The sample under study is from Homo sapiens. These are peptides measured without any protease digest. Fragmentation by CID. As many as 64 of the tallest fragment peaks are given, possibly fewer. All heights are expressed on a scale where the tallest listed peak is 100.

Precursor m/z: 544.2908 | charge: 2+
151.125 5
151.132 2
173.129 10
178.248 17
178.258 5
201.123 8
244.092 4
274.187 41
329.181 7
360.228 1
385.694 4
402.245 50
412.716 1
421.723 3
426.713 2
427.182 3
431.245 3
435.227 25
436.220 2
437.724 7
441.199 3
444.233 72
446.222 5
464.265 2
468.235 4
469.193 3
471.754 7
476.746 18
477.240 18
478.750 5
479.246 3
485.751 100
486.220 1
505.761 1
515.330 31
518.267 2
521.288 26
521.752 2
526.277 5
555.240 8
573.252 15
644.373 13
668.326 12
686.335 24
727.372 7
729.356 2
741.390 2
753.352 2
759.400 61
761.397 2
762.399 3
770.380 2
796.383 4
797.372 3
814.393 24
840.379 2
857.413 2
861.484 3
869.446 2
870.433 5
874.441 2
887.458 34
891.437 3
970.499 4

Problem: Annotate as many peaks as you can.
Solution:
| m/z | ion |
|---|---|
| 274.187 | y2 +RV |
| 402.245 | y3 +Q |
| 515.330 | y4 +I |
| 644.373 | y5 +E |
| 759.400 | y6 +D |
| 887.458 | y7 +Q |
| 444.233 | y7++ |
| 201.123 | b2 +SL |
| 329.181 | b3 +Q |
| 573.252 | b5 +DE |
| 686.335 | b6 +I |
| 814.393 | b7 +Q |
| 970.499 | b8 +R |
| 485.751 | b8++ |
| 741.390 | y6-H2O |
| 869.446 | y7-H2O |
| 870.433 | y7-NH3 |
| 435.227 | y7-H2O++ |
| 427.182 | b4-NH3 |
| 555.240 | b5-H2O |
| 668.326 | b6-H2O |
| 796.383 | b7-H2O |
| 797.372 | b7-NH3 |
| 476.746 | b8-H2O++ |
| 477.240 | b8-NH3++ |
| 173.129 | a2 |
| 244.092 | int. QD |
| 486.220 | int. LQDE |

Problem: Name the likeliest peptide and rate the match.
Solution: SLQDEIQRV
Probability correct: 0.99

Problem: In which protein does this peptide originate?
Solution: WD repeat-containing protein 3 (WDR3, Q9UNX4), residues 348 to 356.